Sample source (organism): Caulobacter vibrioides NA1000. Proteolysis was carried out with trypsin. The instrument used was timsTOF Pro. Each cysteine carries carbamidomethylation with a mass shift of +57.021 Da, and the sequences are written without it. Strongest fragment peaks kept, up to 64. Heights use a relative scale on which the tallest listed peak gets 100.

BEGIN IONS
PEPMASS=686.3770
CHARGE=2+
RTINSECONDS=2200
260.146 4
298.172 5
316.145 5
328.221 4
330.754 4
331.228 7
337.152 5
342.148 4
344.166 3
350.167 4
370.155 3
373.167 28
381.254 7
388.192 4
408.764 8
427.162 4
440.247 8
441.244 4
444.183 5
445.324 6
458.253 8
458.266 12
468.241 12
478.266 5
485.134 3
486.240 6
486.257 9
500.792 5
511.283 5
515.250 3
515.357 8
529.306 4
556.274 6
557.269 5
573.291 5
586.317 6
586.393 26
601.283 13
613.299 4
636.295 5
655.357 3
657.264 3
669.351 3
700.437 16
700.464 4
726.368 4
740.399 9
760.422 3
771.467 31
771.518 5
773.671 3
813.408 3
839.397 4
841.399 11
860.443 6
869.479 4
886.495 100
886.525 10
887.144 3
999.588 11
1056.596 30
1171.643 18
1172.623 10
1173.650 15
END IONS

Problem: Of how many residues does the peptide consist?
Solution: 14 residues in total.

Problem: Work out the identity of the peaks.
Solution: y3 +LAK = 331.228, y5 +AI = 515.357, y6 +A = 586.393, y7 +N = 700.437, y8 +A = 771.467, y9 +D = 886.495, y10 +I = 999.588, y11 +G = 1056.596, y12 +D = 1171.643, y12(2+) = 586.317, b3 +SLD = 316.145, b4 +G = 373.167, b5 +I = 486.257, b6 +D = 601.283, y9-NH3 = 869.479, b5-H2O = 468.241, b9-H2O = 839.397, a6 = 573.291

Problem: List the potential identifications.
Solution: {"SLDGIDANAAILAK": 0.99}

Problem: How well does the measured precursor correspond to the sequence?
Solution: The calculated m/z is 686.3775, so the error is -0.8 ppm.

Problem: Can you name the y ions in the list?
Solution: y3, y5, y6, y7, y8, y9, y10, y11 and y12.

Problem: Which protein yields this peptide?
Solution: Imidazolonepropionase related amidohydrolase (CCNA_02050, A0A0H3C824), residues 357 to 370.

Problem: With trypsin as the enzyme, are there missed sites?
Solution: Zero.